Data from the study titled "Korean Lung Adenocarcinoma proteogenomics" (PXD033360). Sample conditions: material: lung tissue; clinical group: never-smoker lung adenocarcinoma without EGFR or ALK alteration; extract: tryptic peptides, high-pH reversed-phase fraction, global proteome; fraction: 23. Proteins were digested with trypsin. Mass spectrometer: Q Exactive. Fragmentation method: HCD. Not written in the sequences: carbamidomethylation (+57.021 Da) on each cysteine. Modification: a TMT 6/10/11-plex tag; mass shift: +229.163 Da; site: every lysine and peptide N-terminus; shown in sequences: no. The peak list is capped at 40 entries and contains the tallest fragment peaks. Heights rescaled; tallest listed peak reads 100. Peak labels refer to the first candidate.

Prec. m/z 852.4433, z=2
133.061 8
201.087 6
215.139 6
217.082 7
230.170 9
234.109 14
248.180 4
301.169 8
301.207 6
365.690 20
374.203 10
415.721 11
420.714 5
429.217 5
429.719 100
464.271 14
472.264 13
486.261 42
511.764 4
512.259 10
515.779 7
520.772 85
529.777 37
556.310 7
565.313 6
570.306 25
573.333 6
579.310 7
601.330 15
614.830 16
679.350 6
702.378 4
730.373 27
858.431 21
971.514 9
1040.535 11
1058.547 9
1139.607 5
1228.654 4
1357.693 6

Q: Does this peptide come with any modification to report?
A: No.

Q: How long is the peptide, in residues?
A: Number of residues: 13.

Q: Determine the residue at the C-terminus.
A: That is asparagine (N).

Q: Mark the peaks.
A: 133.06 y1+; 201.09 AE internal; 215.14 IT internal; 217.08 y2-NH3+; 230.17 intact tag; 234.11 y2+; 301.21 b1+; 464.27 b2+; 486.26 b6++; 520.77 b7-H2O++; 529.78 b7++; 570.31 b8-H2O++; 573.33 a3+; 579.31 b8++; 601.33 b3+; 614.83 b9++; 679.35 b10++; 702.38 a4+; 730.37 b4+; 858.43 b5+; 971.51 b6+; 1040.54 b7-H2O+; 1058.55 b7+; 1139.61 b8-H2O+; 1228.65 b9+; 1357.69 b10+

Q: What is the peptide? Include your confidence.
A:
#1 AYHEQLSVAEITN (confidence 0.99)

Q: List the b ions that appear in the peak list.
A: b1, b2, b3, b4, b5, b6, b7, b8, b9 and b10.

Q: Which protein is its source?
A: Tubulin alpha-1A chain (TUBA1A, Q71U36), residues 281 to 293 (other genes whose proteins hold it: 4).

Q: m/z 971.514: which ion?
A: The m/z 971.514 peak is b6+, meaning the first 6 residues (AYHEQL), charge 1+.